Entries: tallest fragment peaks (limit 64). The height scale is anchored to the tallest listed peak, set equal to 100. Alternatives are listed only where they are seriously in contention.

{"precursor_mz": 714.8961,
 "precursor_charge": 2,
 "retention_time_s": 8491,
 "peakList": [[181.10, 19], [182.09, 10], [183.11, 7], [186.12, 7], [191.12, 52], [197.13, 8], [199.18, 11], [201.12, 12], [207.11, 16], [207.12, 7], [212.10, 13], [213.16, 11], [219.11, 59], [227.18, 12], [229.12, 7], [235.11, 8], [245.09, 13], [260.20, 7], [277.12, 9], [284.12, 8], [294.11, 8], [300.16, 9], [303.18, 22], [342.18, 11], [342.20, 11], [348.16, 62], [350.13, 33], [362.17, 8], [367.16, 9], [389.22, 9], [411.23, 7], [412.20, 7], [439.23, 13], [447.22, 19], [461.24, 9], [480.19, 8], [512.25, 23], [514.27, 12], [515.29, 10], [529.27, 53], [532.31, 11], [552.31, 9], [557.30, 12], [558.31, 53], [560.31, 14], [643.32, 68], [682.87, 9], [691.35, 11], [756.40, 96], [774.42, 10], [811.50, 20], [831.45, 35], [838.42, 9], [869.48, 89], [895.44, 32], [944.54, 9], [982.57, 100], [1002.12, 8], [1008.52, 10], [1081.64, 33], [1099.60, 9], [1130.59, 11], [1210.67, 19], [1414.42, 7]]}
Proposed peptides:
  AFEVLILNPEQR: very strong, 99%
Mods: none | Share of listed intensity explained: 61% | Cleavages seen: 8 of 11 | Species: Chlorobaculum tepidum | Order not fixed by the main ion series: A1-F2, P9-E10, Q11-R12
Fragment annotation: y(8) 982.57, y(6) 756.40, y(7) 869.48, y(5) 643.32, b(3) 348.16, b(2) 219.11, y(4) 529.27, a(2) 191.12, y(9) 1081.64, y(4)-NH3 512.25, y(2) 303.18, y(10) 1210.67, b(4) 447.22, b(5) 560.31, internal NP 212.10, internal LI 227.18, internal EV-CO 201.12, internal LI-CO 199.18, internal EVL 342.20, y(9)-H2O^2 532.31, internal VL 213.16, internal FE 277.12, internal EV 229.12

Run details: The origin of the sample is Chlorobaculum tepidum TLS. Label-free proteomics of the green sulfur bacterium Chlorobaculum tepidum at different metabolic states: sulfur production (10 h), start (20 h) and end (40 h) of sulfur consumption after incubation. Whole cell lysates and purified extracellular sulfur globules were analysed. The sample: material: whole cell lysate; time: 40 hours post incubation. Proteins were subjected to digestion with trypsin. Fragmentation | HCD.